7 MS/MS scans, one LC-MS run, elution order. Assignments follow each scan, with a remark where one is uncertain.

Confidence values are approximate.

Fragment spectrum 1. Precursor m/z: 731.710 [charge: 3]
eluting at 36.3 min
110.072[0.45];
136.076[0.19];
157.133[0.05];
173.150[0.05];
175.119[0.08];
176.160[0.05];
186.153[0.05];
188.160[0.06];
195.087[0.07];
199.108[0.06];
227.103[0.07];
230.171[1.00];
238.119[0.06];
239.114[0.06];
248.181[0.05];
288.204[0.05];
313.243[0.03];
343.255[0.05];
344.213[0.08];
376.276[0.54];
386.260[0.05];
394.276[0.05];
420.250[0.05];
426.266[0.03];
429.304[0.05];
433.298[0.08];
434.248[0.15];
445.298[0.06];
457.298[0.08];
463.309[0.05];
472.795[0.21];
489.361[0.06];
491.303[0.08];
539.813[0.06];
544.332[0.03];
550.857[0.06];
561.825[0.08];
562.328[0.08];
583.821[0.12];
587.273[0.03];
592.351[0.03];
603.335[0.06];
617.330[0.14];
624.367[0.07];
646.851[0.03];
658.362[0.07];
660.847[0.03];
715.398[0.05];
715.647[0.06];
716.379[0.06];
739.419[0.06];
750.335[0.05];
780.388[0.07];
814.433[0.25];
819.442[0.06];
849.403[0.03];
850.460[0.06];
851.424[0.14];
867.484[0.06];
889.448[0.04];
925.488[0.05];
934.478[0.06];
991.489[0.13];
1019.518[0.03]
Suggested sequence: (tmt)-NIC(cam)YAITHGDAK(tmt)DQE, probability 75% / another sequence or form, probability 25%
Measured neutral mass: 2192.108 Da
Interpreted peaks:
- y5, 819.442
- y6, 934.478
- y7, 991.489
- b1, 344.213
- b2, 457.298
- b3, 617.330
- b4, 780.388
- b5, 851.424
- a2, 429.304
- int(DAK(tmt)), 544.332
- Imm-H, 110.072
- Imm-Y, 136.076
- intact tag, 230.171

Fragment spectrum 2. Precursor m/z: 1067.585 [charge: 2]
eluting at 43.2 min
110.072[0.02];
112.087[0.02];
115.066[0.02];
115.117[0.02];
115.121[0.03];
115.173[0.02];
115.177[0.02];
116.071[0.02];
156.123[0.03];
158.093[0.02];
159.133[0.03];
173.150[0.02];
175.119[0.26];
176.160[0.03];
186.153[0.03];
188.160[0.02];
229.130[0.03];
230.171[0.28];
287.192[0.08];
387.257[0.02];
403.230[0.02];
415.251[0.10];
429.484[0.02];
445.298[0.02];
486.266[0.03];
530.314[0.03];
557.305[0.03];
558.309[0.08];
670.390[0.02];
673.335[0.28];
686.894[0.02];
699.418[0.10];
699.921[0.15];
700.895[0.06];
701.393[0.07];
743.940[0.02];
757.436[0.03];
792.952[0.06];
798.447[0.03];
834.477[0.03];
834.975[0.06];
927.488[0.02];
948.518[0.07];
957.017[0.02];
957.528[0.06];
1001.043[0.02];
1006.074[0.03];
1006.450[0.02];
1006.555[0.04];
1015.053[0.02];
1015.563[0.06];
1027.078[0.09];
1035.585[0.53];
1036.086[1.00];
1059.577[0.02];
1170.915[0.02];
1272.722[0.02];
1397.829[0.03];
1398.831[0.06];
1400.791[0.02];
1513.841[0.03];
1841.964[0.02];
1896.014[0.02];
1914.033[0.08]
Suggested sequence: (tmt)-GQE(me)DLK(tmt)EQLAM(ox)VER, probability 90%
Explained intensity: 69%
Backbone bonds with an ion: 10 of 13
Measured neutral mass: 2133.155 Da
Stretches of unproven order: L5-E7, V12-E13
Interpreted peaks:
- y1, 175.119
- y3, 403.230
- b1, 287.192
- b2, 415.251
- b3, 558.309
- b4, 673.335
- b7, 1272.722
- b8, 1400.791
- b8²⁺, 700.895
- b9²⁺, 757.436
- b10²⁺, 792.952
- y1-NH3, 158.093
- y4-CH4SO, 486.266
- y5-CH4SO, 557.305
- y6-CH4SO, 670.390
- y7-CH4SO, 798.447
- y8-CH4SO, 927.488
- y10-CH4SO, 1397.829
- a2, 387.257
- a3, 530.314
- p-CH4SO²⁺, 1035.585
- Imm-R-NH3, 112.087
- intact tag, 230.171
- b8²⁺ 13C, 701.393
- p-CH4SO²⁺ 13C, 1036.086

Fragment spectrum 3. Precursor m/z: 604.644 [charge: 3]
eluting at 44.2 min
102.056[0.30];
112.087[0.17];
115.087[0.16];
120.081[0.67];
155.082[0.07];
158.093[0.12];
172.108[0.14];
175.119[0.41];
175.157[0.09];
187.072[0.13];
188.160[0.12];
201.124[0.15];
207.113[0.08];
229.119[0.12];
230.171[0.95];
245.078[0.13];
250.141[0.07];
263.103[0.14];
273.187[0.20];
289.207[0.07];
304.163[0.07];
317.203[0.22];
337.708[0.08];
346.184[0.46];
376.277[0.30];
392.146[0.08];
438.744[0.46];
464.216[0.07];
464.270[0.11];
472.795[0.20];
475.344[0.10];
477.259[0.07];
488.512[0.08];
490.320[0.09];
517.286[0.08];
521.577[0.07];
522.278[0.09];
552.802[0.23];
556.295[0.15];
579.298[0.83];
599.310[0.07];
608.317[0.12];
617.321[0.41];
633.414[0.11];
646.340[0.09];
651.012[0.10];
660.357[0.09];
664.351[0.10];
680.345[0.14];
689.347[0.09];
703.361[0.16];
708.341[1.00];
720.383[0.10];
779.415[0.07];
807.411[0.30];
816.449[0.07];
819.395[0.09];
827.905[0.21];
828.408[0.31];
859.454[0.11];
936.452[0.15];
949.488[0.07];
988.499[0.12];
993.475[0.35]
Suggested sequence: (tmt)-SFDEVEGVFGR(me)GGGR, probability 85% / another sequence or form, probability 15%
Explained intensity: 71%
Backbone bonds with an ion: 9 of 14
Protein match: GRB10-interacting GYF protein 2 (Gigyf2, Q6Y7W8)
Organism: Mus musculus
Measured neutral mass: 1810.910 Da
Stretches of unproven order: V8-R11
Interpreted peaks:
- y1, 175.119
- y4, 346.184
- y9²⁺, 438.744
- y11²⁺, 552.802
- y12²⁺, 617.321
- b1, 317.203
- b2, 464.270
- b3, 579.298
- b4, 708.341
- b5, 807.411
- b6, 936.452
- b7, 993.475
- y1-NH3, 158.093
- y5-NH3²⁺, 250.141
- y6-NH3, 556.295
- y7-NH3, 703.361
- y9-NH3, 859.454
- y10-NH3, 988.499
- y12-H2O²⁺, 608.317
- a1, 289.207
- a4, 680.345
- a5, 779.415
- int(EG), 187.072
- int(EV-CO), 201.124
- int(EV), 229.119
- int(DE), 245.078
- int(FD), 263.103
- int(GVF), 304.163
- int(FDE), 392.146
- Imm-E, 102.056
- Imm-R-NH3, 112.087
- Imm-F, 120.081
- intact tag, 230.171

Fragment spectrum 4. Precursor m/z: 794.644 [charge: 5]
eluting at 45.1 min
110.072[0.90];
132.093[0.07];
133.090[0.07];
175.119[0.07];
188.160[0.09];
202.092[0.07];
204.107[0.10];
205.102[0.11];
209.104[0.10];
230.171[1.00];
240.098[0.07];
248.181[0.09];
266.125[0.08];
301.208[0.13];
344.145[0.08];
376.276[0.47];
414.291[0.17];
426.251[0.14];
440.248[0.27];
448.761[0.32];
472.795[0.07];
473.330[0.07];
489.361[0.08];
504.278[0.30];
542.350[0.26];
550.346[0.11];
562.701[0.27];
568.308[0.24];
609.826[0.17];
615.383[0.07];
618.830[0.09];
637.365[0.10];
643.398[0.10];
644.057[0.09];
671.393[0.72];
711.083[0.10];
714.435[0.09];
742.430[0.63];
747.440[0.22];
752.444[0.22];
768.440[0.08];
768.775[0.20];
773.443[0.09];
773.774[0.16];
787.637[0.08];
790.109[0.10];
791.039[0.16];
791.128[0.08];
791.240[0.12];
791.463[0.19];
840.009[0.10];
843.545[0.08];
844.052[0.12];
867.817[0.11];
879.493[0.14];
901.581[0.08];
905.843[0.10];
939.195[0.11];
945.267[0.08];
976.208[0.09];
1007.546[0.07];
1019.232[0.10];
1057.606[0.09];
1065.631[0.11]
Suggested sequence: (tmt)-ALQEAHQQTLDDLQAEEDK(tmt)VN(deam)SLSK(tmt)LK(tmt), probability 55% / (tmt)-ALQEAHQQTLDDLQ(deam)AEEDK(tmt)VNSLSK(tmt)LK(tmt), probability 25% / (tmt)-ALQEAHQQTLDDLQAEEDK(tmt)VNSLSK(tmt)LK(tmt) at M+1, probability 10%
A deamidated peptide is hard to tell from a heavier isotope of the unmodified one.
Protein match: Myosin-3 (Myh3, P13541)
Organism: Mus musculus
Measured neutral mass: 3968.184 Da
Interpreted peaks (top candidate):
- y1, 376.276
- y2, 489.361
- b1, 301.208
- b2, 414.291
- b3, 542.350
- b4, 671.393
- b5, 742.430
- b6, 879.493
- b6²⁺, 440.248
- b7, 1007.546
- b7²⁺, 504.278
- b8²⁺, 568.308
- b9²⁺, 618.830
- y9-H2O²⁺, 844.052
- y10-H2O²⁺, 901.581
- b9-H2O²⁺, 609.826
- a4, 643.398
- a5, 714.435
- p-H2O⁵⁺, 791.039
- p-NH3⁵⁺, 791.240
- int(AH), 209.104
- int(HQ), 266.125
- int(LDD), 344.145
- Imm-H, 110.072
- intact tag, 230.171

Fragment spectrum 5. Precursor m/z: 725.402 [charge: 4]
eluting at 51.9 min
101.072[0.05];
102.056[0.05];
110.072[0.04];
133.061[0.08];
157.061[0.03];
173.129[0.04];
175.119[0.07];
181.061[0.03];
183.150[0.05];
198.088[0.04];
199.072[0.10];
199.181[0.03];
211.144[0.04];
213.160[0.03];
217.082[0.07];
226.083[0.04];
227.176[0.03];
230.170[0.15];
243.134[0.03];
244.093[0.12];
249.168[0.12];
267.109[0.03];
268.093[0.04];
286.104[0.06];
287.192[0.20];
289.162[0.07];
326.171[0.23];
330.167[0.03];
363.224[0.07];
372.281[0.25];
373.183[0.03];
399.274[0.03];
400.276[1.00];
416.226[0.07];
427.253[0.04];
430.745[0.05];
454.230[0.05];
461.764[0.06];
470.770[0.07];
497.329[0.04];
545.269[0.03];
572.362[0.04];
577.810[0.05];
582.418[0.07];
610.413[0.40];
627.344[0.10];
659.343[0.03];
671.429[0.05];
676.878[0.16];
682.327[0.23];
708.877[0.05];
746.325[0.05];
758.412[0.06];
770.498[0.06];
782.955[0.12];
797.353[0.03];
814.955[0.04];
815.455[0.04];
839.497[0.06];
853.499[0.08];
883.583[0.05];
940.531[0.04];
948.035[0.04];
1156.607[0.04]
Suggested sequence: (tmt)-GIPLDQSSELLVVVK(tmt)DHETM(ox)GR at M+1, probability 95%
Explained intensity: 79%
Backbone bonds with an ion: 13 of 21
Protein match: Dysferlin (Dysf, Q9ESD7)
Organism: Mus musculus
Measured neutral mass: 2897.579 Da (M+1 peak)
Stretches of unproven order: D5-Q6, S8-E9, V14-D16, H17-G21
Interpreted peaks:
- y1, 175.119
- y6, 746.325
- y9²⁺, 659.343
- y10²⁺, 708.877
- y11²⁺, 758.412
- y12²⁺, 814.955
- b1, 287.192
- b2, 400.276
- b3, 497.329
- b4, 610.413
- b6, 853.499
- b7, 940.531
- b9, 1156.607
- y4-CH4SO, 416.226
- y5-CH4SO, 545.269
- y6-CH4SO, 682.327
- y7-CH4SO, 797.353
- y9-CH4SO²⁺, 627.344
- y10-CH4SO²⁺, 676.878
- y12-CH4SO²⁺, 782.955
- a2, 372.281
- a4, 582.418
- int(IP-CO), 183.150
- int(SE-H2O), 199.072
- int(LL-CO), 199.181
- int(IP), 211.144
- int(LV), 213.160
- int(SE), 217.082
- int(LL), 227.176
- int(EL), 243.134
- int(DQ), 244.093
- int(HE), 267.109
- int(PLD), 326.171
- int(SEL), 330.167
- int(PLDQ), 454.230
- int(VK(tmt)D), 572.362
- int(VVK(tmt)D), 671.429
- Imm-Q, 101.072
- Imm-E, 102.056
- Imm-H, 110.072
- intact tag, 230.170
- y12²⁺ 13C, 815.455

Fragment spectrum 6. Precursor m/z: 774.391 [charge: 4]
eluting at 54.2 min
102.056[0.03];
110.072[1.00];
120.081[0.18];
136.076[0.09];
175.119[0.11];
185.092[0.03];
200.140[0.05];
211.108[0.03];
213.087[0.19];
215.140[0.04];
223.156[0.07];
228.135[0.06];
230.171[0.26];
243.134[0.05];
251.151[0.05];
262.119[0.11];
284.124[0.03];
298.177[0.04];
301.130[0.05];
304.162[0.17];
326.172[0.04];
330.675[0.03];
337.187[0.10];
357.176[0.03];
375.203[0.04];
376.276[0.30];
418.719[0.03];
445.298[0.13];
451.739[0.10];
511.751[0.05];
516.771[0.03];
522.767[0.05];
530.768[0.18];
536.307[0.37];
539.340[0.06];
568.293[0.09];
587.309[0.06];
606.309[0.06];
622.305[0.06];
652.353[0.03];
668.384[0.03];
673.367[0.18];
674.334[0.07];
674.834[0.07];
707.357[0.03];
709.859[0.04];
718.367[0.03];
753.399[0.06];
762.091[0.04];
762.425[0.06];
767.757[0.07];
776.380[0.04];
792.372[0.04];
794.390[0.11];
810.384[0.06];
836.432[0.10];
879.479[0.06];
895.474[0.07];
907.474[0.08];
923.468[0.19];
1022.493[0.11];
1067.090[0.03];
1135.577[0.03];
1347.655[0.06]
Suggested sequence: (tmt)-NFDTSLH(ox)IFNLEAPDIGEYHC(cam)K(tmt), probability 70% / another sequence or form, probability 30%
Measured neutral mass: 3093.535 Da
Interpreted peaks:
- y1, 376.276
- y2, 536.307
- y3, 673.367
- y3²⁺, 337.187
- y4, 836.432
- y4²⁺, 418.719
- y6, 1022.493
- y6²⁺, 511.751
- y7, 1135.577
- y7²⁺, 568.293
- y9, 1347.655
- y9²⁺, 674.334
- b3, 606.309
- b4, 707.357
- b5, 794.390
- b6, 907.474
- b7²⁺, 530.768
- b8²⁺, 587.309
- b5-H2O, 776.380
- a6, 879.479
- int(PD-CO), 185.092
- int(NL-CO), 200.140
- int(PD), 213.087
- int(LE-CO), 215.140
- int(NL), 228.135
- int(LE), 243.134
- int(FN), 262.119
- int(APD), 284.124
- int(YH), 301.130
- int(PDI), 326.172
- int(NLE), 357.176
- int(IFN), 375.203
- Imm-E, 102.056
- Imm-H, 110.072
- Imm-F, 120.081
- Imm-Y, 136.076
- intact tag, 230.171
- y9²⁺ 13C, 674.834

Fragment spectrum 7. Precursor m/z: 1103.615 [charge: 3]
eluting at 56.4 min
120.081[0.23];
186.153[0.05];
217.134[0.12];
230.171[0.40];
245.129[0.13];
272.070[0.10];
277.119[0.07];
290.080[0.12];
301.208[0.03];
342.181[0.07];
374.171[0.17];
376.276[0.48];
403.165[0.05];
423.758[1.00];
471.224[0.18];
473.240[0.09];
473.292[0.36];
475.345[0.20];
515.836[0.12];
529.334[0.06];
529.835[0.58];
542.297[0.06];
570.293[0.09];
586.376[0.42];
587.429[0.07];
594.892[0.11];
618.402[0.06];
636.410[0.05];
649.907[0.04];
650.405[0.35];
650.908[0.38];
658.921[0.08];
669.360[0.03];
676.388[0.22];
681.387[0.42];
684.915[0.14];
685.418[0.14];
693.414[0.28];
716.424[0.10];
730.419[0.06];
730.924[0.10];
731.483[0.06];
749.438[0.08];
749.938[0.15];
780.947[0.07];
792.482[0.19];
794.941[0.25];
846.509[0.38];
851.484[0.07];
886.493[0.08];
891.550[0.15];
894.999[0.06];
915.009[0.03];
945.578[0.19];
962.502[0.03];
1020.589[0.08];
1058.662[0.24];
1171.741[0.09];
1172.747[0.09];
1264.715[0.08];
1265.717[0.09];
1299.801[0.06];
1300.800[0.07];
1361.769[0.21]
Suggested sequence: QLHLNQLIRTSGVVTSC(cam)TGVLPQLSMVK(tmt), probability 60% / another sequence or form, probability 40%
Measured neutral mass: 3307.823 Da
Interpreted peaks:
- y1, 376.276
- y2, 475.345
- y4, 693.414
- y10, 1300.800
- b12, 1361.769
- b12²⁺, 681.387
- b13²⁺, 730.924
- y4-NH3, 676.388
- intact tag, 230.171

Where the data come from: This sample is of Mus musculus origin. Sample details: strain: C57BL/6 background; material: tibialis anterior muscle; health: mixed: healthy and Duchenne muscular dystrophy models; time: 16 weeks of age; multiplexed genotypes: wild type, mdx, mdx52 (3 mice each); fraction: IEF fraction 64. The proteins had been digested by trypsin. Peptides were fragmented with HCD and the spectra were recorded on Q Exactive.